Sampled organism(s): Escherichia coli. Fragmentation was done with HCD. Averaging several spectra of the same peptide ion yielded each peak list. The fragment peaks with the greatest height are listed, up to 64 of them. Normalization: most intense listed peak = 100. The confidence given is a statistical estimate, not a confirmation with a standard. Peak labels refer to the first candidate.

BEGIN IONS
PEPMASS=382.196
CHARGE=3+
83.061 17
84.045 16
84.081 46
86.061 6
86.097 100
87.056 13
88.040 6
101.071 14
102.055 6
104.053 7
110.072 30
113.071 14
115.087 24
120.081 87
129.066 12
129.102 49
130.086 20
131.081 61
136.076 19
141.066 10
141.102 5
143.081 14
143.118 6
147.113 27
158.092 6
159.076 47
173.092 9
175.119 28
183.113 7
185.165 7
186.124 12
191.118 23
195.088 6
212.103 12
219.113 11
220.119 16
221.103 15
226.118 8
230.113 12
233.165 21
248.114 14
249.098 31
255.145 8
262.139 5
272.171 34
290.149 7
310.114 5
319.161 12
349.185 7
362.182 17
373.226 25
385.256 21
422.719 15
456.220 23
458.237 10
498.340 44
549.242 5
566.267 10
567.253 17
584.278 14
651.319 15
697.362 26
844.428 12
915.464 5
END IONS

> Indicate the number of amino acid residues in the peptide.
It has 11 residues.

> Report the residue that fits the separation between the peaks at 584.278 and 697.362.
The residue mass of leucine or isoleucine (L/I) is 113.084, which matches the gap of 113.084.

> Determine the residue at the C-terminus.
Lysine, K.

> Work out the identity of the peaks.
{"immonium Q-NH3": 84.045, "immonium K-NH3": 84.081, "immonium L/I": 86.097, "immonium D": 88.040, "immonium Q": 101.071, "immonium H": 110.072, "int(AA-CO)": 115.087, "immonium F": 120.081, "y1-H2O": 129.102, "y1-NH3": 130.086, "a2": 131.081, "b2-H2O": 141.066, "int(AA)": 143.081, "y1": 147.113, "b2": 159.076, "int(AF-CO)": 191.118, "int(HG)": 195.088, "b3-H2O": 212.103, "int(AF)": 219.113, "b3": 230.113, "y2": 262.139, "int(AAF)": 290.149, "int(HGD)": 310.114, "y3": 319.161, "y6^2": 349.185, "y7^2": 422.719, "y4": 456.220, "y8^2": 458.237, "y5-H2O": 566.267, "y5-NH3": 567.253, "y5": 584.278, "y6": 697.362, "y7": 844.428, "y8": 915.464}

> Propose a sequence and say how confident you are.
ASAAFIQHGDK
Confidence: very high

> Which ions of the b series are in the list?
b2 and b3.

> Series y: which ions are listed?
y1, y2, y3, y4, y5, y6, y7 and y8.

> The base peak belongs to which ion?
m/z 86.097 represents immonium L/I, namely the immonium ion of leucine or isoleucine.